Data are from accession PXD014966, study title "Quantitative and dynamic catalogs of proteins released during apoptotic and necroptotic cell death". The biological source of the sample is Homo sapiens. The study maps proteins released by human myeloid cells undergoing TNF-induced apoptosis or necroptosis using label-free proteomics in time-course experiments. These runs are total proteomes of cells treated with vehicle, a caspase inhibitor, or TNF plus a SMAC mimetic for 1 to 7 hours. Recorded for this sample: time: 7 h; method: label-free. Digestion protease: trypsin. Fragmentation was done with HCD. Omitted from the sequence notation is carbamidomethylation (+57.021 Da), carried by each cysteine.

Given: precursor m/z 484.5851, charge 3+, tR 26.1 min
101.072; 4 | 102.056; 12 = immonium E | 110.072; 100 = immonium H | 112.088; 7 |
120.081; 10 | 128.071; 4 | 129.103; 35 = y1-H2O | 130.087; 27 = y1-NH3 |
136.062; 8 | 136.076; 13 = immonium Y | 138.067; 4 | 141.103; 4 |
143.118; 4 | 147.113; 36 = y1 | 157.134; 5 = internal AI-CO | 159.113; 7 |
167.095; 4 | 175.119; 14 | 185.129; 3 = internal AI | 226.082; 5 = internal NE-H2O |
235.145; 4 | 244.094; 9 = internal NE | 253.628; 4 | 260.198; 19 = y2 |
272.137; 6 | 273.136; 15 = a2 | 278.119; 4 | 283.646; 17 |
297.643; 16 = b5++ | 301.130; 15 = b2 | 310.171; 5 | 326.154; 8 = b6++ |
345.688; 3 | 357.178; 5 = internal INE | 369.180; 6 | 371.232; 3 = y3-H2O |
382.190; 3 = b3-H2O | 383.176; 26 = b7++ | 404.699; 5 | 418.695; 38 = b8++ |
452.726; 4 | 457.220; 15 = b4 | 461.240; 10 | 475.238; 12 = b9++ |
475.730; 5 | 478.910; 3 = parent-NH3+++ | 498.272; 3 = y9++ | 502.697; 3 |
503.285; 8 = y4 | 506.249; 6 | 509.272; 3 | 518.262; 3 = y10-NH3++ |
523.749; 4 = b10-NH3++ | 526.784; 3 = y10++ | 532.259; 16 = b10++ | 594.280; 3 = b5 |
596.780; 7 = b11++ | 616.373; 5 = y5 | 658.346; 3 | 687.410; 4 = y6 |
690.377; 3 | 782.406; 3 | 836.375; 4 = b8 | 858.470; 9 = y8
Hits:
  HYVGHGNAINELK: high, 99%
Mods: none | Formula: C64H98N20O19 | Calculated monoisotopic mass: 1450.7317 Da | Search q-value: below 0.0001 | Protein match: Polycomb protein EED (EED, O75530) | Protein's organism: Homo sapiens | Observed mass: 1450.733 Da